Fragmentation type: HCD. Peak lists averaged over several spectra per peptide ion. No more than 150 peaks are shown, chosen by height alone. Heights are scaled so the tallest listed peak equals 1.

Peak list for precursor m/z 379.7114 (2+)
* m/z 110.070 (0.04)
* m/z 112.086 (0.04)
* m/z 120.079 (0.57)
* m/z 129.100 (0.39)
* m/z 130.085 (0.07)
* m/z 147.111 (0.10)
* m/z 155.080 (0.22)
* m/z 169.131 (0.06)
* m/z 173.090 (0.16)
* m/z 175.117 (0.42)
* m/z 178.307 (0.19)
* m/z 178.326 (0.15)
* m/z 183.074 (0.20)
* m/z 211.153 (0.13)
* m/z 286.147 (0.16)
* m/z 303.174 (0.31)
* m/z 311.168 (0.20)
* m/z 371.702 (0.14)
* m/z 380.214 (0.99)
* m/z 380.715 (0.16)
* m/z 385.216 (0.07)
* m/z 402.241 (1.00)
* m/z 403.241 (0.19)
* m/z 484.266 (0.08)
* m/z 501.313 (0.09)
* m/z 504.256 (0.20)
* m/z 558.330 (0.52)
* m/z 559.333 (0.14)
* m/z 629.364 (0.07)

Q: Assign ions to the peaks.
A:
ion	m/z
y1	175.12
y2	303.17
y3	402.24
y4	501.31
y5	558.33
y6	629.36
y2-NH3	286.15
y3-NH3	385.22
b2-H2O	183.07
a2	173.09
imm R-NH3	112.09
y3 13C	403.24
y5 13C	559.33

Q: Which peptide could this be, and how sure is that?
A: EAGVVQR (prob. 99%)

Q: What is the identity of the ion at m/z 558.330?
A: The m/z 558.330 peak is y5, meaning the last 5 residues (GVVQR), charge 1+.

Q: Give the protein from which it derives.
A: Protein TraC (traC, P18004), residues 427 to 433.

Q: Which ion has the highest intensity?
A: m/z 402.241 is labelled y3, which refers to the last 3 residues (VQR), charge 1+.